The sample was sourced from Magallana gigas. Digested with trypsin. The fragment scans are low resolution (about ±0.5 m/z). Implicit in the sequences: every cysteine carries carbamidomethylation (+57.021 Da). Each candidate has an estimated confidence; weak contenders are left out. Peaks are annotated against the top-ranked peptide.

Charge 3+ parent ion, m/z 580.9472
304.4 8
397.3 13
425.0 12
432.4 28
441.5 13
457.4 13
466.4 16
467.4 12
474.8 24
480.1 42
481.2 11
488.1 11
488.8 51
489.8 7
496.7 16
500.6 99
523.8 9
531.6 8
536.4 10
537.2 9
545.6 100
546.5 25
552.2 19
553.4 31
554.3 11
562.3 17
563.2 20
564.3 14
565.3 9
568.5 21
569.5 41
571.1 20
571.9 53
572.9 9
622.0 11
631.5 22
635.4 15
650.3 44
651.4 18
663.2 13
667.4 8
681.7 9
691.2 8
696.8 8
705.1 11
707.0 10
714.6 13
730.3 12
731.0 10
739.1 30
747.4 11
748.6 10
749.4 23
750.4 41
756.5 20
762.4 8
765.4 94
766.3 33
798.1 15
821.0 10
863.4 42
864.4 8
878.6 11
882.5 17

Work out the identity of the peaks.
480.1 y4; 650.3 y6 +GL; 765.4 y7 +D; 496.7 y9++ +NL; 739.1 y13++; 863.4 b7; 432.4 b7++; 488.8 b8++ +L; 631.5 b11++ +DGL; 705.1 b12++ +F; 798.1 b14++ +EG; 481.2 y4 isotope; 651.4 y6 isotope; 766.3 y7 isotope; 864.4 b7 isotope

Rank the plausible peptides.
TYCPLNNLDGLFEGK
Confidence: 99%

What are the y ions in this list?
y4, y6, y7, y9 and y13.

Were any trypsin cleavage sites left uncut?
It has none.

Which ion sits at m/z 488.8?
m/z: 488.8 | Ion: b8++ | Description: the first 8 residues (TYCPLNNL), charge 2+

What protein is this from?
2-oxoglutarate dehydrogenase, mitochondrial (A0A8W8HM48), residues 666 to 680 (not unique: other genes encoding it, 4).